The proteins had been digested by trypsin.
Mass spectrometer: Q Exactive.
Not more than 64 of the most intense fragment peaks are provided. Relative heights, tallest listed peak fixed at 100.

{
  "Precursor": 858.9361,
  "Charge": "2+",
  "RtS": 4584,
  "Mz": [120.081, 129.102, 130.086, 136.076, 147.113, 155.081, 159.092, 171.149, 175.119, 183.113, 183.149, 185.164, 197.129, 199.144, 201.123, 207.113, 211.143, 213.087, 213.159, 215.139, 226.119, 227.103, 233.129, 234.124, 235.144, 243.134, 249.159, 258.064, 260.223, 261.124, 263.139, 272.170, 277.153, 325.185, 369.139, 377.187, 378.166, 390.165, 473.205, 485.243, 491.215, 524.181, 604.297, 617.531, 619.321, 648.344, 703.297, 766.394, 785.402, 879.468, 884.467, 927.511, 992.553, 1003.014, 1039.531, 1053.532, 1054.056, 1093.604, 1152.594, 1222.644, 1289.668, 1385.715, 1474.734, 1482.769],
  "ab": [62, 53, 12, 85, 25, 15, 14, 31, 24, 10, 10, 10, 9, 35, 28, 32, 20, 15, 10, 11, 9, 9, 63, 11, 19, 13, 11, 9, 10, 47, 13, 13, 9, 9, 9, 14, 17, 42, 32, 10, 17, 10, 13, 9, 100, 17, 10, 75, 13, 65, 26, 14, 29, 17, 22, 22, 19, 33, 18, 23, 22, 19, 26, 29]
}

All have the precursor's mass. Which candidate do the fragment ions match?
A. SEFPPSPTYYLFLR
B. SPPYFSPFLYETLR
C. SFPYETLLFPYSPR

Chosen: C (SFPYETLLFPYSPR). Compare the matched b and y ions: 1 for A, 1 for B and 10 for C.

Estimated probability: 0.99
Labelled peaks: 175.119: y1, 272.170: y2, 619.321: y5, 766.394: y6, 879.468: y7, 992.553: y8, 1093.604: y9, 1222.644: y10, 1385.715: y11, 1482.769: y12, 207.113: a2, 390.165: internal PYE, 491.215: internal PYET, 604.297: internal PYETL, 120.081: immonium F, 136.076: immonium Y